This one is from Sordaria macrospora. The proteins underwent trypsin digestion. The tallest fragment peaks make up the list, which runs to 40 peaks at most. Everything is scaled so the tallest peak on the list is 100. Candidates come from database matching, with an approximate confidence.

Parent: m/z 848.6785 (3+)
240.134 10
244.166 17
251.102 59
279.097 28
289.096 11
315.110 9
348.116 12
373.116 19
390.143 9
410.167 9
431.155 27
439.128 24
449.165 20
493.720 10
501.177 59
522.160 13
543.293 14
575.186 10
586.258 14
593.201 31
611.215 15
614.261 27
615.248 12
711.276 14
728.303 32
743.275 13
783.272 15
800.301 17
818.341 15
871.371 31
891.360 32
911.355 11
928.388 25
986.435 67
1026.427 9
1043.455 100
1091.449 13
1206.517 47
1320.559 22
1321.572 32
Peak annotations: 244.166 (y(2)), 818.341 (y(7)), 986.435 (y(9)), 493.720 (y(9)^2), 1043.455 (y(10)), 1206.517 (y(11)), 1320.559 (y(12)), 279.097 (b(2)), 439.128 (b(3)), 611.215 (b(5)), 871.371 (y(8)-18), 1026.427 (y(10)-17), 522.160 (b(4)-18), 593.201 (b(5)-18), 251.102 (a(2)), 289.096 (internal-C[+57.0215]Q), 373.116 (internal-PDC[+57.0215]), 501.177 (internal-PDC[+57.0215]Q), 614.261 (internal-PDC[+57.0215]QI), 728.303 (internal-PDC[+57.0215]QIN), 1321.572 (y(12) iso1)
Best match: DYC[+57.0215]TAPDC[+57.0215]QINYGPAC[+57.0215]DGNQKP (90%)
Calculated mass: 2543.0152 Da
Error: -0.6 ppm
Share of listed intensity explained: 70%
Source protein: Glycoside hydrolase/deacetylase (SMACR_05361, A0A8S8ZJC7)
Protein's organism: Sordaria macrospora
Cleavage: one end was not made by the enzyme